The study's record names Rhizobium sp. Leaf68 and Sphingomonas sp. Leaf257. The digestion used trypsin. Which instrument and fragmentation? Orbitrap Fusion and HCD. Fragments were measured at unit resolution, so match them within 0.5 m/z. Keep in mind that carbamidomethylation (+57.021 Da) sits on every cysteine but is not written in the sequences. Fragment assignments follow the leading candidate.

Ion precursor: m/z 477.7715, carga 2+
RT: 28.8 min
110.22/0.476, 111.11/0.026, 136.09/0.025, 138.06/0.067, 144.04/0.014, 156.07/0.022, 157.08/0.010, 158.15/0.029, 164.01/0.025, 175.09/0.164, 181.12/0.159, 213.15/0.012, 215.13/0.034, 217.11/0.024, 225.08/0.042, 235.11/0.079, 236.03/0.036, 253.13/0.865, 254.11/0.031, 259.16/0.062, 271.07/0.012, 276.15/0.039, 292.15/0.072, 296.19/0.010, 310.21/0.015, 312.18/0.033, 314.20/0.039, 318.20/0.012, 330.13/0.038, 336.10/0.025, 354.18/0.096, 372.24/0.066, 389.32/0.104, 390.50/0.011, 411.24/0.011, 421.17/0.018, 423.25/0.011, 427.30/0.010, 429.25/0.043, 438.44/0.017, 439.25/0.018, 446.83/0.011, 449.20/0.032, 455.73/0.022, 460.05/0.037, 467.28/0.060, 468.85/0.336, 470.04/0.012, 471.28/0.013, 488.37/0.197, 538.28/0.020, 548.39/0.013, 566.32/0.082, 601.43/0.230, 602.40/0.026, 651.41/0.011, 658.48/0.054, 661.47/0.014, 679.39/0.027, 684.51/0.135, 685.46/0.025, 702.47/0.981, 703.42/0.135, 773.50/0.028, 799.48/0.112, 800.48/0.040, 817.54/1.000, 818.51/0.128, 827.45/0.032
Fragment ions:
ion	m/z
y1-NH3	158.15
y1	175.09
a2	225.08
b2-H2O	235.11
b2	253.13
y2-NH3	259.16
y2	276.15
b3-H2O	336.10
b3	354.18
y3-NH3	372.24
y3	389.32
y3 13C	390.50
b4-H2O	449.20
b4	467.28
prec-H2O++	468.85
y4	488.37
b5	566.32
y5	601.43
y5 13C	602.40
b6	679.39
y6-H2O	684.51
y6	702.47
y6 13C	703.42
y7-H2O	799.48
y7	817.54
y7 13C	818.51
Candidate: HDTLVLTR
Estimated probability: 0.99
Formula: C41H71N13O13; Theoretical neutral mass: 953.5294 Da; Mass error: -1.0 ppm; Bond coverage: 7 of 7; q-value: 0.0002; Neutral mass: 953.528 Da